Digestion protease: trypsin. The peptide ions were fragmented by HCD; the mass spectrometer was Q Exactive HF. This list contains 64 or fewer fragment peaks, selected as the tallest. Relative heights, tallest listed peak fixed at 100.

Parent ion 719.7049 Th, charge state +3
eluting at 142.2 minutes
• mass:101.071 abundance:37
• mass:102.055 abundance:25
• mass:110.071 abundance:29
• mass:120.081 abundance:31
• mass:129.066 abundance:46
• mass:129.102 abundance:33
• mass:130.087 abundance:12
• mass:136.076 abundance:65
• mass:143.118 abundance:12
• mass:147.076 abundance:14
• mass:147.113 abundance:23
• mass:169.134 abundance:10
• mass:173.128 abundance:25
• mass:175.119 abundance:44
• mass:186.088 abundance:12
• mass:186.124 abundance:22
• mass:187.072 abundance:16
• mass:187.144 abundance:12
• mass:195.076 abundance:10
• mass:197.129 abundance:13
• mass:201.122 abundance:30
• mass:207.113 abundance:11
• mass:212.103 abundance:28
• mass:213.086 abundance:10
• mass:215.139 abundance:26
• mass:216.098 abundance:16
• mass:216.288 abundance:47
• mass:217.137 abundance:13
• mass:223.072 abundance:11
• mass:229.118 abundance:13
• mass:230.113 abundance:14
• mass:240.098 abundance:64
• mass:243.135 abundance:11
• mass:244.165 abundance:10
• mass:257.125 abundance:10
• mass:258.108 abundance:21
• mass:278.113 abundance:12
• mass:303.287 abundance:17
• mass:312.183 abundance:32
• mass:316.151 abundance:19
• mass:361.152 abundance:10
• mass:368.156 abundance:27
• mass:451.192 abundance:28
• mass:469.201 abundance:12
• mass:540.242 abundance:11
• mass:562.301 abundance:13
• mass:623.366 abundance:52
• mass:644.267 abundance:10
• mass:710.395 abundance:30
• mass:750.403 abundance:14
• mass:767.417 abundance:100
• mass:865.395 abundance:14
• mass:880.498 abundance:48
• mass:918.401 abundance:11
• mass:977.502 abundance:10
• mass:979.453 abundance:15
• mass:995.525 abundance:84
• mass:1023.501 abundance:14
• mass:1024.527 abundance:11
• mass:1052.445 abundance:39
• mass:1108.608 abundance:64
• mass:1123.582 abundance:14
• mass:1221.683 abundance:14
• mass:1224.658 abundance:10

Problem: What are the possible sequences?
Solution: EQQTAYNTLLDLGSPTLHR
P(correct): 99%

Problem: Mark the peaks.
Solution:
* 101.071 = immonium Q
* 102.055 = a1
* 110.071 = immonium H
* 136.076 = immonium Y
* 175.119 = y1
* 187.144 = internal-TL-CO
* 197.129 = internal-TL-H2O
* 201.122 = internal-LD-CO
* 215.139 = internal-TL
* 216.098 = internal-NT
* 229.118 = internal-LD
* 230.113 = a2
* 240.098 = b2-H2O
* 257.125 = internal-QQ
* 258.108 = b2
* 278.113 = internal-YN
* 368.156 = b3-H2O
* 469.201 = b4-H2O
* 540.242 = b5-H2O
* 623.366 = y5
* 710.395 = y6
* 767.417 = y7
* 880.498 = y8
* 918.401 = b8-H2O
* 995.525 = y9
* 1108.608 = y10
* 1221.683 = y11

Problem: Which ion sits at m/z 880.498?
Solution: The annotation at m/z 880.498 is y8, which stands for the last 8 residues (LGSPTLHR), charge 1+.

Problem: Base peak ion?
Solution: m/z 767.417 is identified as y7, representing the last 7 residues (GSPTLHR), charge 1+.

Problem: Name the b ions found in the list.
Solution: b2.